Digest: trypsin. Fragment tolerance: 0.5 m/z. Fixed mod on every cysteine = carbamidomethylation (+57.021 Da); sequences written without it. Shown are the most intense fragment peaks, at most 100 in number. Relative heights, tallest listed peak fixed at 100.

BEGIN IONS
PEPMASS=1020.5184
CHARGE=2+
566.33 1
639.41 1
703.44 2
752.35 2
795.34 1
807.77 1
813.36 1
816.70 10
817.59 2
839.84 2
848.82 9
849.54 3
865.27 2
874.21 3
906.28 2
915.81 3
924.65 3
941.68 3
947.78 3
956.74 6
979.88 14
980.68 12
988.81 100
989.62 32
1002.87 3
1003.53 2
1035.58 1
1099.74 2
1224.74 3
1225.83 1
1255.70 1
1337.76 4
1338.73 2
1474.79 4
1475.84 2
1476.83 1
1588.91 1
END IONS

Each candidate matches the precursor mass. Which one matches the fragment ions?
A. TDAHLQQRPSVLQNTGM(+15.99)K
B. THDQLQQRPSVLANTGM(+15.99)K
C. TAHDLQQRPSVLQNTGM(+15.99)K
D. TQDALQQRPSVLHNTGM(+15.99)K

Pick D, TQDALQQRPSVLHNTGM(+15.99)K. b and y ions matched to peaks: 9 for A, 7 for B, 9 for C and 18 for D.

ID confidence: confident
What each peak is:
m/z 703.44: y6
m/z 816.70: y7
m/z 817.59: y7 isotope
m/z 848.82: y15++
m/z 874.21: b16++
m/z 915.81: y8
m/z 924.65: b8-NH3
m/z 941.68: b8
m/z 947.78: b17++
m/z 1002.87: y9
m/z 1224.74: b11
m/z 1225.83: b11 isotope
m/z 1337.76: b12
m/z 1338.73: b12 isotope
m/z 1474.79: b13
m/z 1475.84: b13 isotope